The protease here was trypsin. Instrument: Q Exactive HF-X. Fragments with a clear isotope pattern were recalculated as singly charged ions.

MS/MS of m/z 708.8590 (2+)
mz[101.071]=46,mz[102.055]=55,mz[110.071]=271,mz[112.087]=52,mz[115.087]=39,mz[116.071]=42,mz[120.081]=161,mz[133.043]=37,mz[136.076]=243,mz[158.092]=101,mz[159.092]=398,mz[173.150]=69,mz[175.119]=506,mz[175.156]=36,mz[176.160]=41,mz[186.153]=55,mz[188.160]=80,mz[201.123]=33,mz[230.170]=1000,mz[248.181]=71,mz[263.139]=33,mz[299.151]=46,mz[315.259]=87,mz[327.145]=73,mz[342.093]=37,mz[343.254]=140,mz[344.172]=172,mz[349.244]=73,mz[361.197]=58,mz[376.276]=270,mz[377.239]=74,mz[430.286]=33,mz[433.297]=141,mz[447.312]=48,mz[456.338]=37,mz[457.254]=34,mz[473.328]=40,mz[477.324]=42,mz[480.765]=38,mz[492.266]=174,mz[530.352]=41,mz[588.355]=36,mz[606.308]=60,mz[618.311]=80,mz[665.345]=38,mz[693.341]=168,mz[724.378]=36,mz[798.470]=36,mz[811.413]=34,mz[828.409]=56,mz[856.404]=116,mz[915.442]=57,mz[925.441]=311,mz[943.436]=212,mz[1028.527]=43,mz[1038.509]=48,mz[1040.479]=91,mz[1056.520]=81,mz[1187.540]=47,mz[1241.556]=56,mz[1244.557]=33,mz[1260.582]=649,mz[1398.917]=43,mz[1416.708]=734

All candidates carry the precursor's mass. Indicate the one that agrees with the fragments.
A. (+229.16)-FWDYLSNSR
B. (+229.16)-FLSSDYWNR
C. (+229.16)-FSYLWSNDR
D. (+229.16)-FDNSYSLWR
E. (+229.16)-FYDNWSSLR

(D)
The b and y ions that match come to 3 for A, 3 for B, 3 for C, 12 for D and 3 for E.

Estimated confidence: 99%
Matched peaks: 112.087 [imm R-NH3], 120.081 [imm F], 136.076 [imm Y], 158.092 [y1-NH3], 159.092 [imm W], 175.119 [y1], 230.170 [intact tag], 344.172 [y2-NH3], 349.244 [a1], 361.197 [y2], 377.239 [b1], 457.254 [y3-NH3], 492.266 [b2], 606.308 [b3], 665.345 [a4], 693.341 [b4], 724.378 [y5], 811.413 [y6], 828.409 [a5], 856.404 [b5], 915.442 [a6], 943.436 [b6], 1028.527 [a7], 1038.509 [b7-H2O], 1040.479 [y8], 1056.520 [b7], 1416.708 [p]